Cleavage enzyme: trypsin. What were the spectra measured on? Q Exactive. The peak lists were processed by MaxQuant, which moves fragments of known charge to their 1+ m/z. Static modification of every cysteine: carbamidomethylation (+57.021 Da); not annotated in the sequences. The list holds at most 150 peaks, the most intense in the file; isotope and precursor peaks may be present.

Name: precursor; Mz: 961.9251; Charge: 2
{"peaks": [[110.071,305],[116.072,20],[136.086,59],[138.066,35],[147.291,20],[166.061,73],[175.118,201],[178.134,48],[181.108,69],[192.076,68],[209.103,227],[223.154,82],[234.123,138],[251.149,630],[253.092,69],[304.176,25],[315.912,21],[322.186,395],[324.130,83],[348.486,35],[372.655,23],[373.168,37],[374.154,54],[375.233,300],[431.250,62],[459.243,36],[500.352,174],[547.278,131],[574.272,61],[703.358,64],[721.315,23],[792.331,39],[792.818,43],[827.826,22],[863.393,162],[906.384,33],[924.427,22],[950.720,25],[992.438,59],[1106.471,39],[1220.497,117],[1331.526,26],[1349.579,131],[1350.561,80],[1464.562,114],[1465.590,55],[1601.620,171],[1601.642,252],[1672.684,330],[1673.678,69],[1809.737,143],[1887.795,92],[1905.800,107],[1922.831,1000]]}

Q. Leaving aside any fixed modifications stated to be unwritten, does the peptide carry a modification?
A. No, there is none to report.

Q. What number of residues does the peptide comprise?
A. It has 17 residues.

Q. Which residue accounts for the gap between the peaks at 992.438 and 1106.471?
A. Here the gap is 114.033, a match for asparagine (N) with its residue mass of 114.043.

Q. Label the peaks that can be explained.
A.
m/z 1922.831: parent
m/z 251.149: b2
m/z 322.186: b3
m/z 1672.684: y15
m/z 110.071: H immonium
m/z 375.233: y3
m/z 1601.642: y14
m/z 209.103: internal-HA
m/z 175.118: y1
m/z 863.393: y8
m/z 1809.737: y16
m/z 1349.579: y12
m/z 547.278: y5
m/z 1464.562: y13
m/z 324.130: internal-AHD
m/z 223.154: a2
m/z 1673.678: y15 isotope
m/z 181.108: internal-HA-CO
m/z 253.092: internal-HD
m/z 703.358: y7
m/z 431.250: a4
m/z 574.272: b5
m/z 992.438: y9
m/z 792.818: y14-NH3^2+
m/z 1106.471: y10
m/z 792.331: y14-H2O^2+
m/z 373.168: internal-VGDT
m/z 459.243: b4
m/z 304.176: b3-H2O
m/z 827.826: y15-H2O^2+

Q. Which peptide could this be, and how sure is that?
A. LHAHDENNECGVGDTVR, probability 0.99

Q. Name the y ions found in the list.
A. y1, y3, y5, y7, y8, y9, y10, y12, y13, y14, y15 and y16.

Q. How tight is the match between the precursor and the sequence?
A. Calculated m/z 961.9241 implies an error of +1.0 ppm.

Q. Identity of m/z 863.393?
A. The m/z 863.393 peak is y8, meaning the last 8 residues (CGVGDTVR), charge 1+.

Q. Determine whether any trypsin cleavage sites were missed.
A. It has none.